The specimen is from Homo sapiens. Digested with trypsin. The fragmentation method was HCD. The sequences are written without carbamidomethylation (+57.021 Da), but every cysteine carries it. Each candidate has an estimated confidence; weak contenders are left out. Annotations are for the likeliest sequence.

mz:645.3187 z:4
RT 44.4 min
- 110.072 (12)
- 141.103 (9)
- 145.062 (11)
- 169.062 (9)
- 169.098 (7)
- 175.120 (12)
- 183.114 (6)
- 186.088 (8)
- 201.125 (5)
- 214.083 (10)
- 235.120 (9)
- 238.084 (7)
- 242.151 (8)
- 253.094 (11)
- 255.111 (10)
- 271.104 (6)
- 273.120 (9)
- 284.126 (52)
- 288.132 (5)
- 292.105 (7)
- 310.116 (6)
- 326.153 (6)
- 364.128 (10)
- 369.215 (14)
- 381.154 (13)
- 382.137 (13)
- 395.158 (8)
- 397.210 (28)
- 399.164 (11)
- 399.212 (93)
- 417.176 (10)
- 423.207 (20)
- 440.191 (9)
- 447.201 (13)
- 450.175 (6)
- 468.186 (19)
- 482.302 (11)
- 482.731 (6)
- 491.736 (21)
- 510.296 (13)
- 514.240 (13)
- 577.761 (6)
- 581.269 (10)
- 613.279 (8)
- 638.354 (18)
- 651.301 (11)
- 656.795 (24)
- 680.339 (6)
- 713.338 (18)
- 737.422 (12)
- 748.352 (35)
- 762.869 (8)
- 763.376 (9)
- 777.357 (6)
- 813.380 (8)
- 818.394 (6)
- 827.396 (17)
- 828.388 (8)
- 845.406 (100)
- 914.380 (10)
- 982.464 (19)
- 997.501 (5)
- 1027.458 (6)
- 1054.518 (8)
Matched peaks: immonium H at 110.072; int PA-CO at 141.103; b2 at 145.062; int PA at 169.098; y1 at 175.120; int LS-H2O at 183.114; int GQ at 186.088; int LS at 201.125; b3-H2O at 214.083; int HP at 235.120; int LQ at 242.151; int DH at 253.094; int SGQ-H2O at 255.111; b4-H2O at 271.104; int SGQ at 273.120; int PAD at 284.126; int GDH at 310.116; y5 2+ at 326.153; int AGDH at 381.154; int PADL at 397.210; b5-H2O at 399.164; y3 at 399.212; b5 at 417.176; y7 2+ at 423.207; int DHPP at 447.201; y8-H2O 2+ at 482.731; y8 2+ at 491.736; int PADLL at 510.296; y4 at 514.240; y10 2+ at 577.761; y11 2+ at 613.279; int PADLLQ at 638.354; y5 at 651.301; y12 2+ at 656.795; y13 2+ at 713.338; y6 at 748.352; y14 2+ at 762.869; y14 2+ M+1 at 763.376; b9 at 813.380; y15-NH3 2+ at 818.394; y7-H2O at 827.396; y7 at 845.406; y8 at 982.464; y18 2+ at 997.501; b11 at 1054.518
Proposed peptides:
1. GSSGQPADLLQVLSAGDHPPHN(deam)HSR | 99%
Mods: deamidation on N22; Precursor mass error: +5.3 ppm; Cleavages seen: 16 of 24